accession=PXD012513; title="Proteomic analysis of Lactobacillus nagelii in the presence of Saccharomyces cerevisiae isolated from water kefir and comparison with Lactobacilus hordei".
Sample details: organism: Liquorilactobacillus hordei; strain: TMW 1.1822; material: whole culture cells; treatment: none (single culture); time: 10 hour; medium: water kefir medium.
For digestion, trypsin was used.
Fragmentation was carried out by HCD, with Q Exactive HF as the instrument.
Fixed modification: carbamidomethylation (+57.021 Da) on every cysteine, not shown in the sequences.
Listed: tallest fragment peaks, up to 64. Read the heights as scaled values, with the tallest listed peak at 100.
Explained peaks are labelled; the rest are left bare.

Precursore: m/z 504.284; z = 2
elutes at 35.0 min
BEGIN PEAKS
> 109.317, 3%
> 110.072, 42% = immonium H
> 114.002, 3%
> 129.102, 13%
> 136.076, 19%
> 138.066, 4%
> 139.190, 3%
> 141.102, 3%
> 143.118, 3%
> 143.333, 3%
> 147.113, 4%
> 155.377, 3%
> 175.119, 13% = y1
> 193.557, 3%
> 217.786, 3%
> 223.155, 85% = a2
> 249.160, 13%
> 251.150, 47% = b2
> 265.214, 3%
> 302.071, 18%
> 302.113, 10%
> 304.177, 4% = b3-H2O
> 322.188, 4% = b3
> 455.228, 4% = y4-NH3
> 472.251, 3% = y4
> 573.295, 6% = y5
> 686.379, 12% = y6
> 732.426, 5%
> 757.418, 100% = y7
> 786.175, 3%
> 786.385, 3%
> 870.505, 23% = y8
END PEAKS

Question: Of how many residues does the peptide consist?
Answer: Number of residues: 9.

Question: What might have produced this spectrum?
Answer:
1. HIAITPAER: 0.99